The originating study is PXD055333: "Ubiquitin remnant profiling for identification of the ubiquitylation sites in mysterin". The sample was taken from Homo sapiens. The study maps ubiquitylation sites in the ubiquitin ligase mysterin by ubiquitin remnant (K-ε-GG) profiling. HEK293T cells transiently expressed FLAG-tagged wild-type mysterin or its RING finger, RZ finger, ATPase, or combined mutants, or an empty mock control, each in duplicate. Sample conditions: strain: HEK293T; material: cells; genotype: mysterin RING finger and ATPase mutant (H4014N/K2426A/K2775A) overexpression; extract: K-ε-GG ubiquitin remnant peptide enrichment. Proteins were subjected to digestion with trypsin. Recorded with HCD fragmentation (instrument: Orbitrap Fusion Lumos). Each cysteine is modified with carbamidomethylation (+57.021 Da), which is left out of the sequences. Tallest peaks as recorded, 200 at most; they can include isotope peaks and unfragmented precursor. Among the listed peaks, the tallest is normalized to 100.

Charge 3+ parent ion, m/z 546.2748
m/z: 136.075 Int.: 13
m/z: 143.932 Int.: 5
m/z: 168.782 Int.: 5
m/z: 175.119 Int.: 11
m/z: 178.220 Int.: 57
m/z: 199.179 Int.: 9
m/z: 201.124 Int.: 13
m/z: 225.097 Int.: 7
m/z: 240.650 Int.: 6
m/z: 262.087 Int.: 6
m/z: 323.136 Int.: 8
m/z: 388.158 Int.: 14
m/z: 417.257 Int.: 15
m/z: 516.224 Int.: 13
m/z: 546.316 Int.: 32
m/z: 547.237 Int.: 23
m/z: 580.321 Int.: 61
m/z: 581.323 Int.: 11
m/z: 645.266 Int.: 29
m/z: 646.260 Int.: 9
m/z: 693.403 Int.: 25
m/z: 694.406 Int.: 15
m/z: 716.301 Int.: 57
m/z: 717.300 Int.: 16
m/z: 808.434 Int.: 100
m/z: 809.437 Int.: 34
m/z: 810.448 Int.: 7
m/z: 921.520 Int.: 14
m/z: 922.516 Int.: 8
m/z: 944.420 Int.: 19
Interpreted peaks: 808.434 [y5], 580.321 [y3], 716.301 [b6], 809.437 [y5 M+1], 645.266 [b5], 693.403 [y4], 944.420 [b8], 717.300 [b6 M+1], 694.406 [y4 M+1], 417.257 [y2], 921.520 [y6], 388.158 [b3], 516.224 [b4], 136.075 [imm Y], 175.119 [y1], 581.323 [y3 M+1], 323.136 [b5++], 922.516 [y6 M+1], 225.097 [b2]
ID: SHYQEAIDIYK[GG]R (prob. 99%)
Chemical formula: C72H109N21O23
Explained intensity: 73%
Backbone bonds with an ion: 10 of 11
Protein match: Intraflagellar transport protein 56 (IFT56, A0AVF1)
Residues: 165-176
Organism: Homo sapiens
Observed mass: 1635.803 Da
Order not fixed by the main ion series: S1-H2